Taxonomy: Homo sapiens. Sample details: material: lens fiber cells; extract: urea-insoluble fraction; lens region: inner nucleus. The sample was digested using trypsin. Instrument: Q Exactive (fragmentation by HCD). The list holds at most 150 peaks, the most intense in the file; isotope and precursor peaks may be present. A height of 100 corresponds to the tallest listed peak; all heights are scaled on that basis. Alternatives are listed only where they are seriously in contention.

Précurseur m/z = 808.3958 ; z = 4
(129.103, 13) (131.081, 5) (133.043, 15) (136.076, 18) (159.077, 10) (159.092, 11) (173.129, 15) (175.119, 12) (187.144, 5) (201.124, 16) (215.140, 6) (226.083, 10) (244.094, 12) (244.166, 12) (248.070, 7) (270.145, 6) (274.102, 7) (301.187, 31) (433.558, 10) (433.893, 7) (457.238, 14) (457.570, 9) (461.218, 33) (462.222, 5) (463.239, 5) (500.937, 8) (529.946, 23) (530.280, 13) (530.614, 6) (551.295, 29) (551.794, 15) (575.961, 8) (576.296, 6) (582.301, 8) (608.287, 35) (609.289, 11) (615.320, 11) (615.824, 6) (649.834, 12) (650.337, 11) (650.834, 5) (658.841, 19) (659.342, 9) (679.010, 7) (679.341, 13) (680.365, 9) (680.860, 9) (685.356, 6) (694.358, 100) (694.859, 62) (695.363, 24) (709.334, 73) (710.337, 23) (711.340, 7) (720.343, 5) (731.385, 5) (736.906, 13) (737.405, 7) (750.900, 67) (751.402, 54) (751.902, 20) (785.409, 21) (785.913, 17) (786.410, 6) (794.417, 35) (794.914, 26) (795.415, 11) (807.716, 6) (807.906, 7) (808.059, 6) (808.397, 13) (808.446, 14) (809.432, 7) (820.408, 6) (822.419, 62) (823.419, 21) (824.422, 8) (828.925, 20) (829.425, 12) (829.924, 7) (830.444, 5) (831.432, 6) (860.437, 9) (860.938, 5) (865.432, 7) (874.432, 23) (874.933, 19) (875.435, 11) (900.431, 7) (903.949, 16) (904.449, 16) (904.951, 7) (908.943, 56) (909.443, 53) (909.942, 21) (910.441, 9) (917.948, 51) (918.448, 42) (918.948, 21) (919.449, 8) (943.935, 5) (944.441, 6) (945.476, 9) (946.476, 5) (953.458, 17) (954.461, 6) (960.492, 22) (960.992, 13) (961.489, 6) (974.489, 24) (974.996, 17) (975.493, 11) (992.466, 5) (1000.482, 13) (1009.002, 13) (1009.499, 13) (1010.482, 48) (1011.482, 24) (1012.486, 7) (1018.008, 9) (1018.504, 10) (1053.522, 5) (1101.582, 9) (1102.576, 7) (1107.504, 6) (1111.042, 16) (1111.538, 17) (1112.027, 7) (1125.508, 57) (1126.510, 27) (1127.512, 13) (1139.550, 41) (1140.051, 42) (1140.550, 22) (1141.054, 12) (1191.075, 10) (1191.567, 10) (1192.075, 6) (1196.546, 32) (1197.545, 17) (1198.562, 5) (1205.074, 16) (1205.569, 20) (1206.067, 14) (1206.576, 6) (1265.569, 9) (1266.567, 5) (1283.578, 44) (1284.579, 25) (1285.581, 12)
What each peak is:
y2: 244.166
y3: 301.187
y4: 461.218
y5: 608.287
y6: 709.334
y7: 822.419
y8: 953.458
y9: 1010.482
y10: 1125.508
y11: 1196.546
y12: 1283.578
b9: 1101.582
b9^2: 551.295
b10^2: 615.320
b11^2: 658.841
b12^2: 694.358
b12^3: 463.239
b13^2: 750.900
b13^3: 500.937
b14^2: 794.417
b14^3: 529.946
b15^2: 874.432
b16^2: 917.948
b17^2: 974.489
b18^2: 1018.008
b18^3: 679.010
b19^2: 1053.522
b20^2: 1111.042
b21^2: 1139.550
b22^2: 1205.074
y1-H2O: 129.103
y9-H2O: 992.466
y10-H2O: 1107.504
y12-H2O: 1265.569
b11-H2O^2: 649.834
b12-H2O^2: 685.356
b14-H2O^2: 785.409
b15-H2O^2: 865.432
b16-H2O^2: 908.943
b18-H2O^2: 1009.002
precursor^4: 808.397
int SA-CO: 131.081
int SA: 159.077
int LS-CO: 173.129
int LT-CO: 187.144
int LS: 201.124
int LT: 215.140
int DQ: 244.094
int SC(+57.02): 248.070
int SAD: 274.102
imm C(cam): 133.043
imm Y: 136.076
y4 iso1: 462.222
b14^3 iso1: 530.280
b14^3 iso2: 530.614
b9^2 iso1: 551.794
y5 iso1: 609.289
b10^2 iso1: 615.824
b11-H2O^2 iso1: 650.337
b11-H2O^2 iso2: 650.834
b11^2 iso1: 659.342
b18^3 iso1: 679.341
b12^2 iso1: 694.859
b12^2 iso2: 695.363
y6 iso1: 710.337
y6 iso2: 711.340
b13^2 iso1: 751.402
b13^2 iso2: 751.902
b14-H2O^2 iso1: 785.913
b14-H2O^2 iso2: 786.410
b14^2 iso1: 794.914
b14^2 iso2: 795.415
y7 iso1: 823.419
y7 iso2: 824.422
b15^2 iso1: 874.933
b15^2 iso2: 875.435
b16-H2O^2 iso1: 909.443
b16-H2O^2 iso2: 909.942
b16-H2O^2 iso3: 910.441
b16^2 iso1: 918.448
b16^2 iso2: 918.948
b16^2 iso3: 919.449
y8 iso1: 954.461
b17^2 iso1: 974.996
b17^2 iso2: 975.493
b18-H2O^2 iso1: 1009.499
y9 iso1: 1011.482
y9 iso2: 1012.486
b18^2 iso1: 1018.504
b9 iso1: 1102.576
b20^2 iso1: 1111.538
y10 iso1: 1126.510
y10 iso2: 1127.512
b21^2 iso1: 1140.051
b21^2 iso2: 1140.550
b21^2 iso3: 1141.054
y11 iso1: 1197.545
b22^2 iso1: 1205.569
b22^2 iso2: 1206.067
b22^2 iso3: 1206.576
y12-H2O iso1: 1266.567
y12 iso1: 1284.579
y12 iso2: 1285.581
Putative peptide: RYRLPSNVDQSALSC(+57.02)SLSADGMLTFC(+57.02)GPK (99%)
Molecular formula: C136H220N40O45S3
Backbone bonds with an ion: 19 of 28
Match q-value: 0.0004
From protein: Alpha-crystallin A chain (CRYAA, P02489)
Position in protein: 117-145
Protein's organism: Homo sapiens
Measured neutral mass: 3229.554 Da
Residues the ladder does not order: R1-D9, P28-K29